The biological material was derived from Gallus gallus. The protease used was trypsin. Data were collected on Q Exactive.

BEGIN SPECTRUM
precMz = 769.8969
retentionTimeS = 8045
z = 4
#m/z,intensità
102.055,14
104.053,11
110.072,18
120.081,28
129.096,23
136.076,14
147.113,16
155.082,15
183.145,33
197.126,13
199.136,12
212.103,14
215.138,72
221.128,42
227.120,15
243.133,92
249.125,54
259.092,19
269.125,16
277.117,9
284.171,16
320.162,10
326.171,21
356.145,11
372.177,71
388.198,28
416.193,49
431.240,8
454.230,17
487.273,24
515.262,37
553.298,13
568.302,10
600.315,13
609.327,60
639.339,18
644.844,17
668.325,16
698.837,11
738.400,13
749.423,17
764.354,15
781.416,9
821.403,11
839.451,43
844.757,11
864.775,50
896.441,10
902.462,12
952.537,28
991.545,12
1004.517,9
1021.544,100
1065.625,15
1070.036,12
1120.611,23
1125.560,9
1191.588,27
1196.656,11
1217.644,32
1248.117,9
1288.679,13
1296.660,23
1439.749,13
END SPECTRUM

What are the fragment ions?
147.11 is y1 +K; 284.17 is y2 +H; 431.24 is y3 +F; 568.30 is y4 +H; 639.34 is y5 +A; 738.40 is y6 +V; 839.45 is y7 +T; 952.54 is y8 +I; 1065.63 is y9 +L; 1196.66 is y10 +M; 1439.75 is y12 +NE; 1070.04 is y18++; 1191.59 is y20++ +DQ; 1248.12 is y21++ +L; 1296.66 is y22++ +P; 864.78 is y22+++; 902.46 is y23+++ +I; 243.13 is b2 +IE; 372.18 is b3 +E; 1125.56 is y19-NH3++; 215.14 is a2; 259.09 is internal-EE; 326.17 is internal-PLD; 454.23 is internal-PLDQ; 553.30 is internal-PLDQV; 668.33 is internal-PLDQVD; 102.06 is immonium E; 104.05 is immonium M; 110.07 is immonium H; 120.08 is immonium F

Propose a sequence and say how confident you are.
{"IEEIPLDQVDIDKENEMLITVAHFHK": 0.99}
Probable second peptide in the scan: TFAPEEISAMVLTK (2+), giving 249.13 is b2; 320.16 is b3; 749.42 is y7; 991.55 is y9; 1217.64 is y11; 1288.68 is y12